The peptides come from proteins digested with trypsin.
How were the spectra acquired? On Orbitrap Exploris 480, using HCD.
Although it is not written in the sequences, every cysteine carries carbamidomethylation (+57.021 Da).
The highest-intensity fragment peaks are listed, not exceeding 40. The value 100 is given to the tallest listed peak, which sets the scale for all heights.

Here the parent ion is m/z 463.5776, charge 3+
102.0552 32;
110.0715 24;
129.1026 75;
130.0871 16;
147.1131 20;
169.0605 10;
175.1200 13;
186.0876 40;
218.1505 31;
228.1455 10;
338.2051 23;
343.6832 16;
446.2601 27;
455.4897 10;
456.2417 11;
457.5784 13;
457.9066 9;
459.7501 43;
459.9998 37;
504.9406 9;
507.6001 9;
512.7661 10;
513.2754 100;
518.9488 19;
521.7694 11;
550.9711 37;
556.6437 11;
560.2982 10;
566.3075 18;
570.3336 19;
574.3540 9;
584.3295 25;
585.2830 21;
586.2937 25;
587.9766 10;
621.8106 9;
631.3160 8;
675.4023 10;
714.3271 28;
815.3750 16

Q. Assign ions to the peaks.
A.
- 129.1026: y1-18
- 102.0552: imm. E
- 218.1505: y2
- 714.3271: b6
- 446.2601: y4
- 586.2937: b10^2
- 338.2051: y6^2
- 585.2830: b5
- 147.1131: y1
- 815.3750: b7
- 130.0871: y1-17
- 457.5784: p-18^3
- 456.2417: b4
- 521.7694: b9^2
- 228.1455: b2
- 512.7661: b9-18^2
- 675.4023: y6
- 457.9066: p-17^3
- 574.3540: y5
- 621.8106: b11^2

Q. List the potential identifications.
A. ARPMEETKVEAK, probability 99%

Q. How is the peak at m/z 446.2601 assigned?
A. m/z 446.2601 is identified as y4, representing the last 4 residues (VEAK), charge 1+.